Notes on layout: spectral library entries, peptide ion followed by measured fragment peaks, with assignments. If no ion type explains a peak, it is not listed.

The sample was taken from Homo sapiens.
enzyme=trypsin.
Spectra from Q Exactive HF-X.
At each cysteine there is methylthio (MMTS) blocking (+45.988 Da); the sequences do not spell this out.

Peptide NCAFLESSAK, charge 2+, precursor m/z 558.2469
120.081,9999 imm F
129.102,3438 y1-H2O
147.113,2332 y1
236.054,3904 a2
264.048,4699 b2
335.084,4117 b3
521.265,2876 y5
634.340,4536 y6
781.410,3721 y7
852.451,6196 y8
Match probability: 0.99

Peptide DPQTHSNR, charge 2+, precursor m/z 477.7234
101.071,2834 imm Q
110.071,3750 imm H
158.091,1025 y1-NH3
175.119,6010 y1
185.092,3823 a2
195.076,784 b2-H2O
198.123,1302 internal PQ-CO
212.103,723 internal QT-H2O
213.086,1909 b2
225.098,750 internal HS
226.118,3894 internal PQ
230.111,692 internal QT
239.113,1143 internal TH
257.129,1465 y4++
272.135,760 y2-NH3
289.160,1050 y2
307.650,548 y5++
324.120,691 b3-NH3
327.166,637 internal PQT
341.143,950 b3
362.679,969 y6-H2O++
363.172,3054 y6-NH3++
371.679,675 y6++
376.195,4760 y3
411.203,1411 y7-H2O++
420.209,2986 y7++
496.223,493 y4-NH3
513.252,5698 y4
596.291,988 y5-H2O
597.275,913 y5-NH3
614.299,9999 y5
724.345,684 y6-H2O
725.331,2159 y6-NH3
742.357,3974 y6
Match probability: 0.99